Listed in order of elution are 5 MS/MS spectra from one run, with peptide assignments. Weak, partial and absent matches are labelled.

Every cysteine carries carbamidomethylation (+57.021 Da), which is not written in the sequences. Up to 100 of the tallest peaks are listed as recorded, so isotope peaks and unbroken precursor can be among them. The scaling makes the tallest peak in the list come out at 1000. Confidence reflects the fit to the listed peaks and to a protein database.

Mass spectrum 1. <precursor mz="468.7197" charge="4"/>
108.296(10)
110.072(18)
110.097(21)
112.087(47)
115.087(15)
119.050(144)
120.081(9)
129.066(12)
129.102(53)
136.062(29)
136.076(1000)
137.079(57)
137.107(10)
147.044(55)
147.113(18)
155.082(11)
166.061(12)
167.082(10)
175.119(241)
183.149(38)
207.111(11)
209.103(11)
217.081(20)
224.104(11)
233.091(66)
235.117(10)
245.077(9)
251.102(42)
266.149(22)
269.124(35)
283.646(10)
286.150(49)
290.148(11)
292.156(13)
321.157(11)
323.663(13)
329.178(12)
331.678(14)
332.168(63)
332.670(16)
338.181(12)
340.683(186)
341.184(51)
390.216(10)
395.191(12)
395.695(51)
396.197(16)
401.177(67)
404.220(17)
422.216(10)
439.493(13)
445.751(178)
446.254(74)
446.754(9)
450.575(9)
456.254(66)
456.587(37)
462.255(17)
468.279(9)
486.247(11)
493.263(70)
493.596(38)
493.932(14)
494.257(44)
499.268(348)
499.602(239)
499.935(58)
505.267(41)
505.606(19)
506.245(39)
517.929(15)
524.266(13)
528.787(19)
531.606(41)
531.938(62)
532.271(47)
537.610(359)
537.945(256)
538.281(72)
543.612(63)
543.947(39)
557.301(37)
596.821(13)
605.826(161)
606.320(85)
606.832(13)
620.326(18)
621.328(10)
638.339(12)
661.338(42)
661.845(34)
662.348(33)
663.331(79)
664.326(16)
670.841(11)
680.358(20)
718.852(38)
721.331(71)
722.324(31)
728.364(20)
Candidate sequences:
  YDERPGPS(+79.97)PLPHRDR (98%)
Explained intensity: 44%
Organism: Homo sapiens
Ion assignments: imm Y 136.08, y1 175.12, y5^2 340.68, y7^2 445.75, y11-98^2 605.83, y5-17 663.33, y7^2 13C 446.25, internal DER 401.18, y5-17^2 332.17, imm Y 13C 137.08, y5^2 13C 341.18, internal ER 286.15, imm R-17 112.09, a2 251.10, internal PHRD 506.25, y10-98^2 557.30, internal DE-28 217.08, y5 680.36, y9-98^2 528.79, imm H 110.07, y5-17^2 13C 332.67, y5-18^2 331.68, y4^2 292.16, y2 290.15, internal PG 155.08, y4-17^2 283.65, y7^2 13C2 446.75, internal DE 245.08

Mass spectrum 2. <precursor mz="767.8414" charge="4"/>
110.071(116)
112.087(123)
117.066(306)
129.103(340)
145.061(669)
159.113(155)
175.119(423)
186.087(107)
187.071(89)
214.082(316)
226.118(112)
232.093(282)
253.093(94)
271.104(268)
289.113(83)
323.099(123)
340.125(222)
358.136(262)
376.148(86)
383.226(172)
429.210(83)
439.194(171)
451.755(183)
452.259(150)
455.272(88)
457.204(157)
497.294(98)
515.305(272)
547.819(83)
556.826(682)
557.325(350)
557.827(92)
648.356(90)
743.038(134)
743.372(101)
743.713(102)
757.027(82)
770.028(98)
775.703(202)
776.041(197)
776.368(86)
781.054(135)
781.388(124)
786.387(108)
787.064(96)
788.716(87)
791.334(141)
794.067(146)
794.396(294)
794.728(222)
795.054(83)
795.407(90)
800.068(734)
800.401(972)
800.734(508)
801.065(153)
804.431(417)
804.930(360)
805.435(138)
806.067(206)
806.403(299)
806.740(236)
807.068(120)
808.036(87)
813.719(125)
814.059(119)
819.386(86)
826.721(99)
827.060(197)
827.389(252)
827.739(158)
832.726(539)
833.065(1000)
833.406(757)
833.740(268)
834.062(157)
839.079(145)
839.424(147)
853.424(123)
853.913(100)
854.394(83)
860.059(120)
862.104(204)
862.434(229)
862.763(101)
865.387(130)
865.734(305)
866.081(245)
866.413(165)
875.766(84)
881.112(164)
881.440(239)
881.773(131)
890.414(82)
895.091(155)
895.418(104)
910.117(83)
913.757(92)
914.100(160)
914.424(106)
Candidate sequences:
  SGSGSVGNGSSRYS(+79.97)PSQNS(+79.97)PIHHIPSRR (60%)
  SGSGSVGNGSS(+79.97)RYSPSQNS(+79.97)PIHHIPSRR (10%)
  SGSGSVGNGS(+79.97)SRYSPSQNS(+79.97)PIHHIPSRR (10%)
  something else (20%)
The site of the modification is ambiguous.
Organism: Homo sapiens
Ion assignments (first sequence): y9^2 556.83, b2 145.06, y1 175.12, y14-98^2 804.43, y14-98^2 13C 804.93, y9^2 13C 557.33, b3-18 214.08, a2 117.07, b3 232.09, y4 515.31, b4-18 271.10, b5-18 358.14, y7^2 451.76, y6^2 383.23, b6-18 457.20, y7^2 13C 452.26, y14-98^2 13C2 805.44, y22^3 865.39, y14^2 853.42, imm R-17 112.09, imm H 110.07, y4-18 497.29, y9^2 13C2 557.83, y11-98^2 648.36, b5 376.15, b4 289.11, y9-18^2 547.82

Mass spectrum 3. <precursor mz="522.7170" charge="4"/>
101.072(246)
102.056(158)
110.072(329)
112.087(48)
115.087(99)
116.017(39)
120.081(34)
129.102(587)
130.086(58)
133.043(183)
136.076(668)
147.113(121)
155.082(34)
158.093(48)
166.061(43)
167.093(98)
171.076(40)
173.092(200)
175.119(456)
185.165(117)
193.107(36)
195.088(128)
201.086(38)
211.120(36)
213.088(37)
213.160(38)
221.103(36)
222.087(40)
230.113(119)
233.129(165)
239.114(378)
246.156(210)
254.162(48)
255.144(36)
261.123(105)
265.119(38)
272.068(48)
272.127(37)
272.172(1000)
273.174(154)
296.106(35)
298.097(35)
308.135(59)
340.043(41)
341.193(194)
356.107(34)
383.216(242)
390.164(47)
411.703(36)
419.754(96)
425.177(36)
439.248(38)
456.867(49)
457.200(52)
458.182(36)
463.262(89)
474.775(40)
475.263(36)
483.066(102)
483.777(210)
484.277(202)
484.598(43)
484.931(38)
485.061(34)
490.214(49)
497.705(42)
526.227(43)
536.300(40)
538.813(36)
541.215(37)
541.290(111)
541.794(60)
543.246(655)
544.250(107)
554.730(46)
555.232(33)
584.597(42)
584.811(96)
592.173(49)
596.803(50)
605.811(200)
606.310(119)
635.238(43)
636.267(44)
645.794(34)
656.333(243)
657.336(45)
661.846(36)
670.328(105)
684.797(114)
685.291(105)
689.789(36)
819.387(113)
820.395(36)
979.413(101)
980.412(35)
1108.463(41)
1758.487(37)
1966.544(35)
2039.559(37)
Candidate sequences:
  THS(+79.97)GEKPYECYICHAR (99%)
Explained intensity: 43%
Organism: Homo sapiens
Ion assignments: imm Y 136.08, y4 543.25, y1 175.12, b2 239.11, imm H 110.07, y5 656.33, y3 383.22, y2 246.16, imm C(cam) 133.04, imm E 102.06, y10^2 684.80, y6 819.39, y4 13C 544.25, y7 979.41, b3-98 308.14, y10^3 13C 457.20, b5 592.17, y10^3 456.87, y7^2 490.21, imm R-17 112.09, y1-17 158.09, internal PYE 390.16, y8^2 554.73, y5 13C 657.34, y9^2 636.27, b10^2 635.24, y4-17 526.23, y8 1108.46, y4^2 272.13, b2-18 221.10, a2 211.12, y6 13C 820.40, y7 13C 980.41, y8^2 13C 555.23

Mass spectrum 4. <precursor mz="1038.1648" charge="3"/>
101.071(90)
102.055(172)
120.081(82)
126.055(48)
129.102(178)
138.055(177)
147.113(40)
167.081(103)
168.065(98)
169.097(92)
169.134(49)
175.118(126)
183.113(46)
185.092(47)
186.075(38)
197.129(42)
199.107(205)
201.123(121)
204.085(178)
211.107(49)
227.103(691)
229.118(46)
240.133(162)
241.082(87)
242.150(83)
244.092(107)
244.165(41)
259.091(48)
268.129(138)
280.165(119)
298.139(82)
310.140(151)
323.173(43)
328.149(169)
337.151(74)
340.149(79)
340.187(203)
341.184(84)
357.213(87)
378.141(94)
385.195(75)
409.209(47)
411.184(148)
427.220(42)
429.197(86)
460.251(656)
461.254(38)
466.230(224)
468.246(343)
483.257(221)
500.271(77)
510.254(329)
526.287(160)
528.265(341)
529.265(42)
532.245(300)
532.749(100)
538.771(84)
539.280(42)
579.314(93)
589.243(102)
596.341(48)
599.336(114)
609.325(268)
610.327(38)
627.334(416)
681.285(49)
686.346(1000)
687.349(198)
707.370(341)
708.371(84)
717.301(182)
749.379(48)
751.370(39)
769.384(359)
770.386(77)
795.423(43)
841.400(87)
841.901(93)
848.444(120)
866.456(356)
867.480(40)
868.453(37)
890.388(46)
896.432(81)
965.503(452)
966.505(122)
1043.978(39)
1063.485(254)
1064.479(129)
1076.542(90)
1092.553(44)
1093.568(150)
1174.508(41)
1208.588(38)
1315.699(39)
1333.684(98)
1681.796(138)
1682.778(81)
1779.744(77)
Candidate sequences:
  TPETVVPAAPELQPSTSTDQPVT(+79.97)PEPTSR (99%)
Explained intensity: 78%
Organism: Homo sapiens
Ion assignments: y6 686.35, internal PE 227.10, y4 460.25, y9-98 965.50, b6 627.33, y7-98 769.38, b9 866.46, internal PELQ 468.25, b5 528.27, b5-18 510.25, y9^2 532.25, b6-18 609.33, y9 1063.49, internal PAAPE 466.23, y9-98^2 483.26, b2 199.11, internal PEL 340.19, y6 13C 687.35, imm E 102.06, b3 328.15, internal PAA 240.13, internal PETVV 526.29, b3-18 310.14, y10-98 1093.57, b4-18 411.18, y16-98 1681.80, y9 13C 1064.48, y1 175.12, y9-98 13C 966.51, internal TV 201.12, b9-18 848.44, a6 599.34, internal DQ 244.09, internal PS-18 167.08, internal PSTSTD 589.24, y9^2 13C 532.75, b13 1333.68, internal PVT(+79.97) 378.14, internal PAAPEL 579.31, y16-98^2 13C 841.90, internal PA 169.10, imm Q 101.07, y16-98^2 841.40, b4 429.20, internal LQ 242.15, internal APE 298.14, y7-98 13C 770.39, a5 500.27, y7-98^2 385.20, internal VP-28 169.13, internal PS 185.09, internal TV-18 183.11, y16^2 890.39, b11 1092.55, b8 795.42, b5 13C 529.27, internal PETV 427.22, internal VP 197.13, y10-17 1174.51, b13-18 1315.70, y4 13C 461.25, y11-98 1208.59, b6-18 13C 610.33, y8-98 868.45

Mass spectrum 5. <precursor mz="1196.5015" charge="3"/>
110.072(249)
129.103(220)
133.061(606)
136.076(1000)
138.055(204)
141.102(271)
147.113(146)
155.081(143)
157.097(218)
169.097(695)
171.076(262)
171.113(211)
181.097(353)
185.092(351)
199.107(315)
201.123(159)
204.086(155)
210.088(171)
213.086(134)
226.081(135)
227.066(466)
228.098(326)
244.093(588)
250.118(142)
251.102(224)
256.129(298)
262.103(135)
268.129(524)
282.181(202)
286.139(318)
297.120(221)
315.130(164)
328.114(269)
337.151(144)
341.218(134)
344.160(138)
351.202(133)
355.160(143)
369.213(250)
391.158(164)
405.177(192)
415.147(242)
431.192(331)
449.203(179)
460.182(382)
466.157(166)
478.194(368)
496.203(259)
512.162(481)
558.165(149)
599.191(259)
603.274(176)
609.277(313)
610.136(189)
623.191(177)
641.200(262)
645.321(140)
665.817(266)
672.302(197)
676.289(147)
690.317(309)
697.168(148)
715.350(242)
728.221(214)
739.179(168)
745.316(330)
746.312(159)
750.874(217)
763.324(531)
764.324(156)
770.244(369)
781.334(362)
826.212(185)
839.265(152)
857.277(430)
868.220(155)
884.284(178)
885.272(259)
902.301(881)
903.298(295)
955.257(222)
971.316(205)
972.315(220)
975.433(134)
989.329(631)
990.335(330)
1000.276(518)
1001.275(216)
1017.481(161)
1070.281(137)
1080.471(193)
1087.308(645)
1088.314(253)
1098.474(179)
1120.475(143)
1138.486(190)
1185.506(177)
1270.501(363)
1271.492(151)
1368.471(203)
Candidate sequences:
  GSTYSPTSPGYSPTSPTYSLTSPAISPDDS(+79.97)DEEN (90%)
Explained intensity: 47%
Organism: Homo sapiens
Ion assignments: imm Y 136.08, y8-98 902.30, y9 1087.31, y9-98 989.33, y1 133.06, y2-18 244.09, b8-18 763.32, internal SPT-18 268.13, y8 1000.28, b5-18 478.19, y12-98 1270.50, b8 781.33, y9-98 13C 990.34, b3-18 228.10, internal SPT 286.14, internal SPA 256.13, y8-98 13C 903.30, internal PDD 328.11, b5 496.20, y9 13C 1088.31, internal SPAI 369.21, internal SPDD 415.15, y8 13C 1001.28, y12 1368.47, internal PAI 282.18, b11-18 1080.47, internal SPGY 405.18, internal PDDS(+79.97)D 610.14, b11 1098.47, internal TYSP 449.20, b12 1185.51, internal PTSPGY 603.27, internal PDDS(+79.97)DE 739.18, b4-18 391.16, b8-18 13C 764.32, b7-18 676.29, y9-17 1070.28, y2 262.10

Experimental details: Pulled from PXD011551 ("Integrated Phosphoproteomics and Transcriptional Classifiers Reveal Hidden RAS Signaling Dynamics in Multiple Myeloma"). The sample under study is from Homo sapiens. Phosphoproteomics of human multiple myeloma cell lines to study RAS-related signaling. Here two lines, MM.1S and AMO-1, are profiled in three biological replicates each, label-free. Experimental condition: health: multiple myeloma; strain: AMO-1; extract: phosphopeptide enrichment (Fe3+-IMAC). Proteins were subjected to digestion with trypsin. Mass spectrometer Q Exactive Plus, fragmentation HCD.